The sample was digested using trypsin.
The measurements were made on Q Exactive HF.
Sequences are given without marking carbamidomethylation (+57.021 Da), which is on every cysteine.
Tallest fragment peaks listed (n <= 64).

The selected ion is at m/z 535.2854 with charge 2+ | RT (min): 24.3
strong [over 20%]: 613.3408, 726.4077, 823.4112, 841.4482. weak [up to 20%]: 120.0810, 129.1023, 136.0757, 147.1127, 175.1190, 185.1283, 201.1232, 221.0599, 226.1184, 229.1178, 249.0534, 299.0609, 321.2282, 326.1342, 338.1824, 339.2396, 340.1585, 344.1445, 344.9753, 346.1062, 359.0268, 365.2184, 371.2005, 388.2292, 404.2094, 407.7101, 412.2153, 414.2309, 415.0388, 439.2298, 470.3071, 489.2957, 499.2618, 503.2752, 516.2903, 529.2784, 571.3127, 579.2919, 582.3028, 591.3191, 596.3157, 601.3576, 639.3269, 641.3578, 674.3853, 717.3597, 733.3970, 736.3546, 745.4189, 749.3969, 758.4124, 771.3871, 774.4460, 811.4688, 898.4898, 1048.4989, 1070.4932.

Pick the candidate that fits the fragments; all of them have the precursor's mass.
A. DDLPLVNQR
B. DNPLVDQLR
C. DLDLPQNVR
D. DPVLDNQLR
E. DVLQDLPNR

Answer: C
In terms of matched b and y ions, the counts are 3 for A, 1 for B, 7 for C, 2 for D and 1 for E.

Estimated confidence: 99%
Labelled peaks: y(1) at 175.12 | y(3) at 388.23 | y(4) at 516.29 | y(5) at 613.34 | y(7) at 841.45 | b(2) at 229.12 | b(3) at 344.14 | y(3)-NH3 at 371.20 | y(4)-NH3 at 499.26 | y(5)-NH3 at 596.32 | b(3)-H2O at 326.13 | a(2) at 201.12 | internal PQ at 226.12 | internal PQN at 340.16 | internal PQNV at 439.23